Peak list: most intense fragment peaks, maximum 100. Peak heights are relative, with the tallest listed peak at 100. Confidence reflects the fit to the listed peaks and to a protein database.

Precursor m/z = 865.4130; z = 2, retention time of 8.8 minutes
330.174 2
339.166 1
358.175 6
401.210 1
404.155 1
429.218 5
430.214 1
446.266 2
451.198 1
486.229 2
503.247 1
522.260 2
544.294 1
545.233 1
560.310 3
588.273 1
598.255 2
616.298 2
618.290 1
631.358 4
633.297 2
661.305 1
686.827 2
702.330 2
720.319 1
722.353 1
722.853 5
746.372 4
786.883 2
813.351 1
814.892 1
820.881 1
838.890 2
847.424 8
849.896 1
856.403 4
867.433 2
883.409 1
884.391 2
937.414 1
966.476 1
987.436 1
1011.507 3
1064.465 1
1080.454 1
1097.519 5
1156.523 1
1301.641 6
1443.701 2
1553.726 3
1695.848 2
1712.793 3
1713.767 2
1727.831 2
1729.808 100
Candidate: TGQAAGFSYTDANK(+57.02)NK [0.65]; or TGQAAGFSYTDANKNK(+57.02) [0.05]; or anything else [0.30]
Peak assignments for the first candidate:
330.174,a4
358.175,b4
446.266,y3
486.229,b6
560.310,y4
631.358,y5
633.297,b7
686.827,y12(2+)
702.330,b8-18
720.319,b8
722.353,y13(2+)
746.372,y6
814.892,y15(2+)
847.424,y7
856.403,parent-18(2+)
883.409,b9
1097.519,y9
1443.701,y13
1553.726,y14-18
1729.808,parent

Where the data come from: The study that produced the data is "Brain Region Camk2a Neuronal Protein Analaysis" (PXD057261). Derived from Mus musculus. Experimental condition: extract: BONCAT-labelled protein enrichment (DBCO beads). For digestion, trypsin was used. MS used: timsTOF Pro.